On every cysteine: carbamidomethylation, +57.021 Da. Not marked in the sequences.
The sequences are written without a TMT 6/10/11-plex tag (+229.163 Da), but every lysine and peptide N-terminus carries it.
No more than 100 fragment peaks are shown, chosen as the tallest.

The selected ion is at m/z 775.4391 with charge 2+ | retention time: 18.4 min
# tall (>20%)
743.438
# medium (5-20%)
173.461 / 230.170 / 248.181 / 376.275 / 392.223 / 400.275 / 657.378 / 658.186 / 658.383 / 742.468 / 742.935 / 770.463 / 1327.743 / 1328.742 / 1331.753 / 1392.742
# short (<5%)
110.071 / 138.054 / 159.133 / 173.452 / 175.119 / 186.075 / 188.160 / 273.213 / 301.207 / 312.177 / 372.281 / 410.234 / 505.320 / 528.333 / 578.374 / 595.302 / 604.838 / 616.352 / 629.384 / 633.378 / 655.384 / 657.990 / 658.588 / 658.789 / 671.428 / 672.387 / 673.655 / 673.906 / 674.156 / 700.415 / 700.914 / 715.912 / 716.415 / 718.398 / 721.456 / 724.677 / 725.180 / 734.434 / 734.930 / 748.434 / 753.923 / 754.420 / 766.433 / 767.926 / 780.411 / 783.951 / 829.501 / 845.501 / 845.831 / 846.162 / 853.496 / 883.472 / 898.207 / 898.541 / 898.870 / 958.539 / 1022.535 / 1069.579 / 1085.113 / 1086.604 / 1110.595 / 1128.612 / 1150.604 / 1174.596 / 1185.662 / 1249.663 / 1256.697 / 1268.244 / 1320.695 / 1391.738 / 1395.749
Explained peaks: 376.28 [y1]; 505.32 [y2]; 633.38 [y3]; 780.41 [y4]; 1022.54 [y6]; 1150.60 [y7]; 1249.66 [y8]; 301.21 [b1]; 400.28 [b2]; 528.33 [b3]; 657.38 [b4]; 770.46 [b5]; 1174.60 [b8]; 616.35 [y3-NH3]; 716.42 [y4-CH4SO]; 829.50 [y5-CH4SO]; 958.54 [y6-CH4SO]; 1086.60 [y7-CH4SO]; 1185.66 [y8-CH4SO]; 853.50 [b6-CH4SO]; 1110.60 [b8-CH4SO]; 273.21 [a1]; 372.28 [a2]; 629.38 [a4]; 742.47 [a5]; 743.44 [precursor-CH4SO++]; 766.43 [precursor-H2O++]; 230.17 [tag ion]
Best hit: AVQEIM[+15.9949]QEK 90%
PTMs: oxidation on M6
Elemental formula: C61[13C]8H118N14[15N]2O21S
Monoisotopic mass: 1548.8587 Da
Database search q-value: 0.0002
Source protein: Trifunctional purine biosynthetic protein adenosine-3 (GART, P22102)
Residues: 170-178
Measured neutral mass: 1548.864 Da

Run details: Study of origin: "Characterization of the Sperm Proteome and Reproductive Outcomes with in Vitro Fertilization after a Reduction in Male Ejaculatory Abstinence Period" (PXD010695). Species: Homo sapiens. The sample: material: sperm from semen; clinical group: normal. The sample was digested using trypsin. Peptides were fragmented with HCD and the spectra were recorded on Orbitrap Fusion.